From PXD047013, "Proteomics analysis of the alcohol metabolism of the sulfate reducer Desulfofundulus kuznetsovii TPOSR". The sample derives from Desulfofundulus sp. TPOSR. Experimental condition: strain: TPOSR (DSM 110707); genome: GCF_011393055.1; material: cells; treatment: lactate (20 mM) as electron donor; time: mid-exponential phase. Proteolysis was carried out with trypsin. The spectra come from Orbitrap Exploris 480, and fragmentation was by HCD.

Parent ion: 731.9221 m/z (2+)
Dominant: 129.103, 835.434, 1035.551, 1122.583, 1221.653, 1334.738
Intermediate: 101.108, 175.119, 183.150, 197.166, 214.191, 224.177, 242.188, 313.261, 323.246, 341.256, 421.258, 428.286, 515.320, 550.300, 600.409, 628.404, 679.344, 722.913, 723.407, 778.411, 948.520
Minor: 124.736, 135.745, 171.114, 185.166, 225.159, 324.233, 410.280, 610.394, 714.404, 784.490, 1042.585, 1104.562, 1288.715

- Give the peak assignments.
  175.119 [y1], 421.258 [y3], 550.300 [y4], 679.344 [y5], 778.411 [y6], 835.434 [y7], 948.520 [y8], 1035.551 [y9], 1122.583 [y10], 1221.653 [y11], 1334.738 [y12], 242.188 [b2], 341.256 [b3], 428.286 [b4], 515.320 [b5], 628.404 [b6], 784.490 [b8], 1042.585 [b10], 1288.715 [b12], 1104.562 [y10-H2O], 224.177 [b2-H2O], 225.159 [b2-NH3], 323.246 [b3-H2O], 324.233 [b3-NH3], 410.280 [b4-H2O], 610.394 [b6-H2O], 101.108 [a1], 214.191 [a2], 313.261 [a3], 600.409 [a6], 722.913 [prec-H2O 2+], 723.407 [prec-NH3 2+], 171.114 [internal-LG]

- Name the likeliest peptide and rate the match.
  KLVSSLGVEEFVR [secure]

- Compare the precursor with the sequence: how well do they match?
  Error +7.2 ppm vs. calculated m/z 731.9168.

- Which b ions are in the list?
  b2, b3, b4, b5, b6, b8, b10 and b12.